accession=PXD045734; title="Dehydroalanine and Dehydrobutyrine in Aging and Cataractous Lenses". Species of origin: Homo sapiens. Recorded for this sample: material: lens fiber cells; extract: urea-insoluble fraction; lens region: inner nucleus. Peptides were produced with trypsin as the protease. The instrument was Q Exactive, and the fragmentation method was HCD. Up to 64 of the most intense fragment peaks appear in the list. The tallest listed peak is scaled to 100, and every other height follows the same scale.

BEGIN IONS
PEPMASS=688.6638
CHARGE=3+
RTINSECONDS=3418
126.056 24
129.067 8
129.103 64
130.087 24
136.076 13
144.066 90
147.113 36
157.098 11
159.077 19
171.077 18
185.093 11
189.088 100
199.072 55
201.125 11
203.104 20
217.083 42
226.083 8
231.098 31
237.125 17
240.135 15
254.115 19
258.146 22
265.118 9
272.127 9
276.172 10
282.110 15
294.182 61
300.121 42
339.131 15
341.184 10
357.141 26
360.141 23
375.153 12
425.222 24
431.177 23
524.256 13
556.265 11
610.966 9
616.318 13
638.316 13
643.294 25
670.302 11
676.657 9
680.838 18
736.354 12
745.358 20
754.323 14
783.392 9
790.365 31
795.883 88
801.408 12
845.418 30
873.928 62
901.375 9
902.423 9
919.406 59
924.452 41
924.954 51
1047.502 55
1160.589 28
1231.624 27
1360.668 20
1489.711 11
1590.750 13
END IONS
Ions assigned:
ion	m/z
y(1)	147.11
y(2)	294.18
y(3)	425.22
y(4)	556.27
y(5)	643.29
y(6)	790.37
y(7)	919.41
y(8)	1047.50
y(8)++	524.26
y(9)	1160.59
y(10)	1231.62
y(10)++	616.32
y(11)	1360.67
y(11)++	680.84
y(12)	1489.71
y(12)++	745.36
y(13)	1590.75
y(13)++	795.88
y(14)++	845.42
y(15)++	873.93
y(16)++	924.45
b(2)	217.08
b(4)	375.15
y(1)-H2O	129.10
y(1)-NH3	130.09
y(2)-H2O	276.17
y(12)-H2O++	736.35
b(2)-H2O	199.07
b(3)-H2O	300.12
b(4)-H2O	357.14
a(2)	189.09
int. GV	157.10
int. TG	159.08
int. TT-H2O	185.09
int. VT	201.13
int. TT	203.10
int. TE	231.10
int. KE-H2O	240.14
int. KE	258.15
int. TEE	360.14
int. TEEA	431.18
y(16)++ iso1	924.95
Rank 1: N(deam)TTGVTEEALKEFSMMFK
Probability correct: 0.95
Modifications: deamidation on N1
Molecular formula: C90H142N20O31S2
Mass error: +5.1 ppm
Matched intensity: 79%
Bond coverage: 16 of 17
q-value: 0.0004
Protein match: Spectrin alpha chain, non-erythrocytic 1 (SPTAN1, Q13813)
Position in protein: 2316-2333
Taxon: Homo sapiens
Observed mass: 2062.970 Da